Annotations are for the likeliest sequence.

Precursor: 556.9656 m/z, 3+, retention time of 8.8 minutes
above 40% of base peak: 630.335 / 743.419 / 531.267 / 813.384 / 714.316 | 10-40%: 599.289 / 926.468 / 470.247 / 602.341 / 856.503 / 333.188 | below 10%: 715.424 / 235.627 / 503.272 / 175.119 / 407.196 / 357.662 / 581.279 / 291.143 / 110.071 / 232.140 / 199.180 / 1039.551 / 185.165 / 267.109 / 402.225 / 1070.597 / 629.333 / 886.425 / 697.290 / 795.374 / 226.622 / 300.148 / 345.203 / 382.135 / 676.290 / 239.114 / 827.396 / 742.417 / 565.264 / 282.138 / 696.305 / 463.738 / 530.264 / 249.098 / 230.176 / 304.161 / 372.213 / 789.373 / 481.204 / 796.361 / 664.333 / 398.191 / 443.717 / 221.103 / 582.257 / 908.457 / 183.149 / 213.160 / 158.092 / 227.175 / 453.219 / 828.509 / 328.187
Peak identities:
  630.34 b4
  743.42 b5
  813.38 y7
  714.32 y6
  599.29 y5
  926.47 y8
  470.25 y4
  856.50 b6
  333.19 y3
  235.63 y4++
  175.12 y1
  407.20 y7++
  357.66 y6++
  581.28 y5-H2O
  291.14 y5-H2O++
  110.07 immonium H
  232.14 y2
  199.18 internal-II-CO
  1039.55 y9
  185.17 internal-VI-CO
  267.11 internal-EH
  1070.60 b8
  697.29 y6-NH3
  795.37 y7-H2O
  226.62 y4-H2O++
  300.15 y5++
  382.14 internal-DEH
  239.11 internal-HT
  696.31 y6-H2O
  463.74 y8++
  249.10 internal-EH-H2O
  481.20 internal-VDEH
  796.36 y7-NH3
  398.19 y7-H2O++
  221.10 internal-HT-H2O
  582.26 y5-NH3
  908.46 y8-H2O
  213.16 internal-VI
  158.09 y1-NH3
  227.18 internal-II
  453.22 y4-NH3
  328.19 internal-IVD
Leading candidate: [TMT6plex]-DGEVIIVDEHTGR 0.99
Elemental formula: C68[13C]4H118N19[15N]O25
Error: +4.1 ppm
Cleavages seen: 9 of 12
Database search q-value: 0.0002
Protein match: Protein translocase subunit SecA (secA, Q8X996)
Residues: 330-342
Protein's organism: Escherichia coli
Neutral mass: 1667.875 Da
Residues the ladder does not order: D1-V4

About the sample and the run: The sample was sourced from Escherichia coli. Recorded for this sample: strain: DH5-alpha; material: cell lysate digest; medium: LB broth. The proteins had been digested by trypsin. Instrument = Orbitrap Fusion; fragmentation = HCD.